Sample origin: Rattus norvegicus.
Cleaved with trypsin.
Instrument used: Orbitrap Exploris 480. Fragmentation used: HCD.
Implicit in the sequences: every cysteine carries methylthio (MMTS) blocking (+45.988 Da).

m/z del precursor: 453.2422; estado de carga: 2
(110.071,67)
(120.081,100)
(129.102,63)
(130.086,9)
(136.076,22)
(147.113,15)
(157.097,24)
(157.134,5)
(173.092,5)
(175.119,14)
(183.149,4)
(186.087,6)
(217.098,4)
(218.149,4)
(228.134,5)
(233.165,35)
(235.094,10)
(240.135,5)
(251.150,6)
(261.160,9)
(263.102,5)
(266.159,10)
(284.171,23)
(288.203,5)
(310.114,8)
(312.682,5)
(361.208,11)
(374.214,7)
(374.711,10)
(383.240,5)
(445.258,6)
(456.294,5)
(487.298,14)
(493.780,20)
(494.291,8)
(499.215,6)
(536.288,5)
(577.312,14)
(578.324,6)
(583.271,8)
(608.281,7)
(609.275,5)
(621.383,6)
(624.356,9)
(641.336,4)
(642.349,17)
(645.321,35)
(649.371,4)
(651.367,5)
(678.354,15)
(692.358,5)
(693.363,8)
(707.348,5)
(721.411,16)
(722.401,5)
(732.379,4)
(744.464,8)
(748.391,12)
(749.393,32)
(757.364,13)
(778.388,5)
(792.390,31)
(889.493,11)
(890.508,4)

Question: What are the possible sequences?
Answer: {"IFCLVHK": "very high, 98%"}

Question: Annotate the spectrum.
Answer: Imm-F 120.081; Imm-H 110.071; y1-H2O 129.102; y5 645.321; a2 233.165; y6 792.390; y2 284.171; y1 147.113; y2-H2O 266.159; b2 261.160; y1-NH3 130.086; int. CLVH 499.215; y3 383.240

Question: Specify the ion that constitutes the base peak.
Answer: It is Imm-F at m/z 120.081: the immonium ion of phenylalanine.